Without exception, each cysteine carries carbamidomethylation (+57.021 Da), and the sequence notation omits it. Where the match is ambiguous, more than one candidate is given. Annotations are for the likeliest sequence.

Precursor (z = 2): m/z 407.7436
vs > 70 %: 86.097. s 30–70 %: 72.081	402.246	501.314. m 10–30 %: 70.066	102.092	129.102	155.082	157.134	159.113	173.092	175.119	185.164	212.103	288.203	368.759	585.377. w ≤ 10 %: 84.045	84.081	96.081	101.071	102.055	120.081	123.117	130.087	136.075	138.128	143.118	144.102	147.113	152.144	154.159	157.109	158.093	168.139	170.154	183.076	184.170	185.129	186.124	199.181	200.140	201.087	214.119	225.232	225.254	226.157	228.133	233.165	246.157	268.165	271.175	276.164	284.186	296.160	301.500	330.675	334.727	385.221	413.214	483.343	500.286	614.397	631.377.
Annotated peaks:
72.08 → imm V
84.05 → imm E-H2O
86.10 → imm L/I
102.06 → a1
157.11 → y1-H2O
157.13 → internal-AL-CO
158.09 → y1-NH3
173.09 → a2
175.12 → y1
183.08 → b2-H2O
185.13 → internal-AL
186.12 → internal-VN-CO
200.14 → internal-NI-CO
201.09 → b2
214.12 → internal-VN
228.13 → internal-NI
271.18 → y2-NH3
288.20 → y2
296.16 → b3-H2O
385.22 → y3-NH3
402.25 → y3
501.31 → y4
614.40 → y5
Ranking:
1. EALVNIR: 99%
Mods: none | Molecular formula: C35H63N11O11 | Monoisotopic mass: 813.4709 Da | Explained intensity: 59% | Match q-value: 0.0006 | Organism: Streptomyces peucetius | Observed mass: 813.473 Da

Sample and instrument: Species of origin: Streptomyces peucetius subsp. caesius. Proteolysis was carried out with trypsin. Tandem mass spectra were obtained on Q Exactive HF by means of HCD fragmentation.